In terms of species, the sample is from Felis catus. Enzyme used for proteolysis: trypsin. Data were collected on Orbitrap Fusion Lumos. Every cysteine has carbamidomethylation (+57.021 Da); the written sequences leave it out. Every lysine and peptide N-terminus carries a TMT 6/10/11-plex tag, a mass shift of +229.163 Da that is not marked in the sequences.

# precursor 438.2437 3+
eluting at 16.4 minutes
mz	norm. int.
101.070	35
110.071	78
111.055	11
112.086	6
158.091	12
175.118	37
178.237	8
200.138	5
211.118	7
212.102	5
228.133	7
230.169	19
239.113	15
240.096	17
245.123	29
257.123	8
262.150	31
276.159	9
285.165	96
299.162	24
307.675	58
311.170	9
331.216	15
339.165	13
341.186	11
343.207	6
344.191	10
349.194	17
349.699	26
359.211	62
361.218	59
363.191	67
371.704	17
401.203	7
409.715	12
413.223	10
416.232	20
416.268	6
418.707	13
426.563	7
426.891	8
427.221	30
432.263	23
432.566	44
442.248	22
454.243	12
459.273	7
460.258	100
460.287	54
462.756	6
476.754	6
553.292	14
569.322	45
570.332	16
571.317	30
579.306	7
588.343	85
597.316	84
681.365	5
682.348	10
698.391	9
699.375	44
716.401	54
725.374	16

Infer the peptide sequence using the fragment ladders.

The 3+ precursor at m/z 438.2437 corresponds to a neutral mass of 1311.709 Da.

Series: y; read from: C-terminus; start: water plus a proton (19.018):
y1 175.118: +156.100 = R
y2 262.150: +87.032 = S
y3 361.218: +99.068 = V
y4 460.287: +99.069 = V
y5 588.343: +128.056 = Q
y6 716.401: +128.058 = Q
MH+ exceeds the last y ion by 596.32, corresponding to residues not identified by this step

Stepping through the b ions from the N-terminus, beginning from a proton (1.007):
b1 359.211: +358.204 = E with the terminal +229.16
b2 460.258: +101.047 = T
b3 597.316: +137.058 = H
b4 725.374: +128.058 = Q

ETHQQVVSR is the matched peptide, and its calculated mass is 1311.710 Da.

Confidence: 0.99
Peak assignments: 101.07 (immonium Q), 110.07 (immonium H), 112.09 (immonium R-NH3), 158.09 (y1-NH3), 175.12 (y1), 200.14 (int QV-CO), 211.12 (int TH-CO), 228.13 (int QV), 230.17 (intact tag), 239.11 (int TH), 245.12 (y2-NH3), 257.12 (int QQ), 262.15 (y2), 299.16 (b3^2+), 331.22 (a1), 343.21 (y3-H2O), 344.19 (y3-NH3), 349.70 (y6-H2O^2+), 359.21 (b1), 361.22 (y3), 363.19 (b4^2+), 418.71 (b5-NH3^2+), 427.22 (b5^2+), 432.26 (a2), 432.57 (prec-NH3^3+), 442.25 (b2-H2O), 460.26 (b2), 460.29 (y4), 476.75 (b6^2+), 569.32 (a3), 570.33 (y5-H2O), 571.32 (y5-NH3), 579.31 (b3-H2O), 588.34 (y5), 597.32 (b3), 698.39 (y6-H2O), 699.38 (y6-NH3), 716.40 (y6), 725.37 (b4)